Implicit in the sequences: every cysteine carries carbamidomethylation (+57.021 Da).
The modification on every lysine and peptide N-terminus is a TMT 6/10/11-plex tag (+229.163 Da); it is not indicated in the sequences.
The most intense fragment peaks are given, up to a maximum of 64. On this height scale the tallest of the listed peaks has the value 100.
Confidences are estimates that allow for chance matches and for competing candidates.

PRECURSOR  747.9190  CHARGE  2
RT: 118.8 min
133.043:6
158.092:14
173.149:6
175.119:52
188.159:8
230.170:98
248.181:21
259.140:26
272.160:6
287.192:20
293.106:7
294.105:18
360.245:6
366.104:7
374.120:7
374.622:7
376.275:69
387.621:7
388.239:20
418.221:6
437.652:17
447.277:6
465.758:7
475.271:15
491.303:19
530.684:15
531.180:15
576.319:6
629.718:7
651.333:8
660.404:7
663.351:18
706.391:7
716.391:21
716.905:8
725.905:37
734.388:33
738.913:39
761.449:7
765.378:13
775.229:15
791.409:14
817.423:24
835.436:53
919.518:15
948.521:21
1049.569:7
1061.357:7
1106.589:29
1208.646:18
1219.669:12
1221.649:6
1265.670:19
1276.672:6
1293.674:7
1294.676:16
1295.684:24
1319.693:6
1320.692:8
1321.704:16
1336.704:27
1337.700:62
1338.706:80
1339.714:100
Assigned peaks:
175.119,y1 +R
660.404,y6
761.449,y7 +T
919.518,y9 +SA
1208.646,y12 +TST
287.192,b1 +G
388.239,b2 +T
475.271,b3 +S
576.319,b4 +T
663.351,b5 +S
734.388,b6 +A
835.436,b7 +T
948.521,b8 +L
1049.569,b9 +T
1106.589,b10 +G
1219.669,b11 +L
158.092,y1-NH3
259.140,y2-NH3
817.423,b7-H2O
360.245,a2
447.277,a3
706.391,a6
738.913,prec-H2O++
272.160,int(LTG)
230.170,intact tag
Leading candidate: GTSTSATLTGLTR, probability 0.99
Modified residues: only the fixed ones
Molecular formula: C59[13C]4H112N17[15N]O23
Calculated mass: 1493.8252 Da

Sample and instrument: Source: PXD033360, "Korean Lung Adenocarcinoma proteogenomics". The sample is from Homo sapiens. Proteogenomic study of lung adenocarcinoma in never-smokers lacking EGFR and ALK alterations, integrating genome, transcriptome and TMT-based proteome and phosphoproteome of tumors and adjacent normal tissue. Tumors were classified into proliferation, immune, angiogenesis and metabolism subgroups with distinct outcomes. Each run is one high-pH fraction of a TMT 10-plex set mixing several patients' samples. Sample conditions: material: lung tissue; clinical group: never-smoker lung adenocarcinoma without EGFR or ALK alteration; extract: tryptic peptides, high-pH reversed-phase fraction, global proteome; fraction: 18. Proteolysis: trypsin. The instrument was Q Exactive, and the fragmentation method was HCD.